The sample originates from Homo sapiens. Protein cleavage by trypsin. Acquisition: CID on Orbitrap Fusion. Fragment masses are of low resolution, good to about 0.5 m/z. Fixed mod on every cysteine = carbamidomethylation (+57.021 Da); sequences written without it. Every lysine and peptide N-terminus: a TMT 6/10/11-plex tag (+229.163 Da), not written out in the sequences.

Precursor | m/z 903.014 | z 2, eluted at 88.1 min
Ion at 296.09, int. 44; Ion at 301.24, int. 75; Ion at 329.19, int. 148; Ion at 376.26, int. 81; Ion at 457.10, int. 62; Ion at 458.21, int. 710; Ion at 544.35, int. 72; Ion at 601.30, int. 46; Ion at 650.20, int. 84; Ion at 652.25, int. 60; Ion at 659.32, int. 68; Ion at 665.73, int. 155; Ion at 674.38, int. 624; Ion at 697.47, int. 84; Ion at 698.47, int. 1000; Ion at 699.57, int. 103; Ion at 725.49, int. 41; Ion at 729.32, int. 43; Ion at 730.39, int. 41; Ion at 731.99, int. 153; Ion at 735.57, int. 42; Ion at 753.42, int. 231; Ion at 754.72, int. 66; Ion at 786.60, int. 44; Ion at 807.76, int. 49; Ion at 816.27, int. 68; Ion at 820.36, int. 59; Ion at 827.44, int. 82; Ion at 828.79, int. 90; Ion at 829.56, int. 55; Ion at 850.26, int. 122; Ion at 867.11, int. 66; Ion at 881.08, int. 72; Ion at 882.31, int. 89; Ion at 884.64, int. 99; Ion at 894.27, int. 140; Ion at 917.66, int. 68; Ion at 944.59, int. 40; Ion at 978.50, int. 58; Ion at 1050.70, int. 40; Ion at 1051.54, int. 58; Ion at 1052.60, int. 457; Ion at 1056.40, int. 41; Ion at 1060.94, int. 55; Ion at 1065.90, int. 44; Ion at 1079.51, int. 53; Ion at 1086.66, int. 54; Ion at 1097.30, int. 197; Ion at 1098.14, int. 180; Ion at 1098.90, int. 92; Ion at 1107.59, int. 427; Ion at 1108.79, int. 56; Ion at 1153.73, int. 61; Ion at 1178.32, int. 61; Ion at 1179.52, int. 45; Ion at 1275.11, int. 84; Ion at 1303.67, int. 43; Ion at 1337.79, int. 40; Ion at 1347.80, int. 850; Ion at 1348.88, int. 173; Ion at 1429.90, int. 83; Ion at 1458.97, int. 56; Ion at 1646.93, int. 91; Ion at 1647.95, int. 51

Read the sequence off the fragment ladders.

Precursor record: m/z 903.014 | charge 2+ | neutral mass 1804.013 Da.

For the y series, read from the C-terminus and start from water plus a proton (19.018):
y1 376.26: +357.24 = K(+229.16)
y3 544.35: +168.09 = a mass that would fit A + P
y4 601.30: +56.95 = G
y5 698.47: +97.17 = P
y6 827.44: +128.97 = E
y8 1052.60: +225.16 = a mass that would fit P + Q
y9 1153.73: +101.13 = T
y11 1347.80: +194.07 = a mass that would fit G + H, or P + P
Delta mass, final y ion to intact peptide (MH+): 457.22 = a mass that would fit D + L/I, or E + V, or M + P, or N + N, after taking off the terminal +229.16

b ladder, starting at 1.007 for a proton, read from the N-terminus:
b1 329.19: +328.18 = V with the terminal +229.16
b2 458.21: +129.02 = E
b4 652.25: +194.04 = a mass that would fit G + H, or P + P
b5 753.42: +101.17 = T
b7 978.50: +225.08 = a mass that would fit P + Q
b8 1107.59: +129.09 = E
b 1429.90: +322.31 = unidentified residues
(MH+ - H2O) less the final b ion: 357.11 = K(+229.16)

That gives VE(194.04 Da)T(225.08 Da)EPG(168.09 Da)K; these steps do not settle the rest.

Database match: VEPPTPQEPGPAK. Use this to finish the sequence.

194.04 Da is PP, whose residues add up to 194.106.
225.08 Da is PQ, whose residues add up to 225.111.
168.09 Da is PA, whose residues add up to 168.090.
Peptide mass: 1804.014 Da (calculated).

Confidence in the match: very strong
Interpreted peaks:
376.26 → y1
544.35 → y3
601.30 → y4
698.47 → y5
827.44 → y6
1052.60 → y8
1153.73 → y9
1347.80 → y11
674.38 → y11 2+
329.19 → b1
458.21 → b2
652.25 → b4
753.42 → b5
978.50 → b7
1107.59 → b8
1429.90 → b12
735.57 → b5-H2O
301.24 → a1
725.49 → a5
1079.51 → a8
894.27 → prec-H2O 2+
699.57 → y5 iso1
1108.79 → b8 iso1
1348.88 → y11 iso1